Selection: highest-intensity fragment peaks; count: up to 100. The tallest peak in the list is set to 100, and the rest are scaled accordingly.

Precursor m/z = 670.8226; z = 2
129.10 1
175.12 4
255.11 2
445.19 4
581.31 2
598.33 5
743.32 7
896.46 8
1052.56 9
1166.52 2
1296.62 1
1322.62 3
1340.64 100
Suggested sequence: (ac)-MDRPSNPPTQR
Conf.: 0.90
Precursor error: +0.3 ppm; Share of listed intensity explained: 95%; Cleavages seen: 4 of 10; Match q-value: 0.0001; Observed mass: 1339.631 Da; Stretches of unproven order: M1-D2, P4-N6, P7-Q10
Peak annotations:
mz,ion
175.12,y1
445.19,b3
581.31,y5-NH3
598.33,y5
743.32,b6
896.46,y8
1052.56,y9
1166.52,b10
1340.64,prec

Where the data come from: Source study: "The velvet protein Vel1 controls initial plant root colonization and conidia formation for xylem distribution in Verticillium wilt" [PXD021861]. The specimen is from Verticillium dahliae JR2. Protein cleavage by trypsin. Mass spectrometer used: Q Exactive HF. Charge deconvolution was applied to those fragments whose charge was readable.